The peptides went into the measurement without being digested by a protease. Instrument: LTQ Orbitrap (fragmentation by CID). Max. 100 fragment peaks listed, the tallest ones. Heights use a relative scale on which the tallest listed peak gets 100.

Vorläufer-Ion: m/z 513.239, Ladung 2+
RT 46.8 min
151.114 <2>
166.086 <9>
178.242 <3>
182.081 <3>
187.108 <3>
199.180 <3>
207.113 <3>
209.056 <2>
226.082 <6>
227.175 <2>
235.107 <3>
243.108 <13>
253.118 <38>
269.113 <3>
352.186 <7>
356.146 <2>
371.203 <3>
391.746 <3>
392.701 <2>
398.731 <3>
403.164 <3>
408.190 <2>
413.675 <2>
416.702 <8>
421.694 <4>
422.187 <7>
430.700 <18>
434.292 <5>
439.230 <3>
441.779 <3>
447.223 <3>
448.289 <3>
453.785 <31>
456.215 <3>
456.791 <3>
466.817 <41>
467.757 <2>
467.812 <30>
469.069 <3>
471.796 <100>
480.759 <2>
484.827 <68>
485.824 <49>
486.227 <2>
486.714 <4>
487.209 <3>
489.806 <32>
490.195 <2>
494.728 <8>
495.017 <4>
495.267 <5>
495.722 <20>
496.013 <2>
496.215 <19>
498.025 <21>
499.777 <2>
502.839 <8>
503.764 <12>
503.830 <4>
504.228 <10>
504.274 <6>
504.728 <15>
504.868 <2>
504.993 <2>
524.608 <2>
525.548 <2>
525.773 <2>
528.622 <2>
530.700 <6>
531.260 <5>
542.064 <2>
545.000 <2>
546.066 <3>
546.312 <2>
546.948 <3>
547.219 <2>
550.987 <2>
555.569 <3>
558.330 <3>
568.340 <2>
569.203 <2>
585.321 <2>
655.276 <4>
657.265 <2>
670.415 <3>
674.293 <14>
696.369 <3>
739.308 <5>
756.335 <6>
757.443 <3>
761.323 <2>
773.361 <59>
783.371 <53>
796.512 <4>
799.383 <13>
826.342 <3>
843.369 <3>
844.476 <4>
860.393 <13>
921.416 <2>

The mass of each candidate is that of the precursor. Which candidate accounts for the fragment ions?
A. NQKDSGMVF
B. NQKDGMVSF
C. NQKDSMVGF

B: NQKDGMVSF.

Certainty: very high
Interpreted peaks:
y1: 166.086
y2: 253.118
y3: 352.186
y6: 655.276
y7: 783.371
y8^2+: 456.215
b2: 243.108
b3: 371.203
b4: 486.227
b6: 674.293
b7: 773.361
b8: 860.393
b8^2+: 430.700
y2-H2O: 235.107
b2-NH3: 226.082
b6-NH3: 657.265
b7-NH3: 756.335
b8-NH3: 843.369
b8-H2O^2+: 421.694
b8-NH3^2+: 422.187
parent-NH3^2+: 504.728
int DGMV: 403.164